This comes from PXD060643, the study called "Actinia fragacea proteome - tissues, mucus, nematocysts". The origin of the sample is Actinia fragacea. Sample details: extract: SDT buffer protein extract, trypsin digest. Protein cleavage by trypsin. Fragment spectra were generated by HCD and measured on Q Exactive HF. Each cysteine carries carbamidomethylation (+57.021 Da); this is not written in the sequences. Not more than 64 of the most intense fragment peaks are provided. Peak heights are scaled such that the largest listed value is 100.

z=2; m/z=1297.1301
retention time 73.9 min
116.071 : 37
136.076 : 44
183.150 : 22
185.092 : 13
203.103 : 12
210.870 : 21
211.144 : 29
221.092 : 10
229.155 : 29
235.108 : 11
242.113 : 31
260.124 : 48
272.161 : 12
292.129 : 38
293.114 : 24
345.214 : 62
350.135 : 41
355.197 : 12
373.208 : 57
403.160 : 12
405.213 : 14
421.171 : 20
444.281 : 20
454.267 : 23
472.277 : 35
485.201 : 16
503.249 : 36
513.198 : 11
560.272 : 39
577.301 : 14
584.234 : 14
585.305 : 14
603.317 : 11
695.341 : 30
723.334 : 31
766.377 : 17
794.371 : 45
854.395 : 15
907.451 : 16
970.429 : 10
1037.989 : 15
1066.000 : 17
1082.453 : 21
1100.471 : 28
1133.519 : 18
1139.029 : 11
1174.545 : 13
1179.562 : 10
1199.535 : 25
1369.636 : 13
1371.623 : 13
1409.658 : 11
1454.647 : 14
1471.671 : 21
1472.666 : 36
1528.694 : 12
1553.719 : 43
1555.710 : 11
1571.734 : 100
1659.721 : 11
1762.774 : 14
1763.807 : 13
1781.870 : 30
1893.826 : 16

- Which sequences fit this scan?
  TTGIVMDSGDGVTHTVPIYEGYALP, very strong

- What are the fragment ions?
  116.071 y1; 136.076 immonium Y; 185.092 b2-H2O; 203.103 b2; 211.144 y2-H2O; 221.092 internal-GY; 229.155 y2; 235.108 internal-YA; 242.113 b3-H2O; 260.124 b3; 272.161 internal-TGI; 292.129 internal-GYA; 293.114 internal-YE; 345.214 a4; 350.135 internal-YEG; 355.197 b4-H2O; 373.208 b4; 405.213 internal-GYAL; 421.171 internal-EGYA; 444.281 a5; 454.267 b5-H2O; 472.277 b5; 503.249 internal-PIYE; 513.198 internal-YEGY; 560.272 internal-PIYEG; 585.305 b6-H2O; 603.317 b6; 723.334 internal-PIYEGY; 794.371 y7-H2O; 907.451 y8-H2O; 1066.000 b21^2+; 1133.519 b12; 1371.623 b14; 1454.647 b15-H2O; 1472.666 b15; 1553.719 b16-H2O; 1571.734 b16; 1781.870 b18

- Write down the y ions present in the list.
  y1 and y2.

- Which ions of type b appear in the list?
  b2, b3, b4, b5, b6, b12, b14, b15, b16, b18 and b21.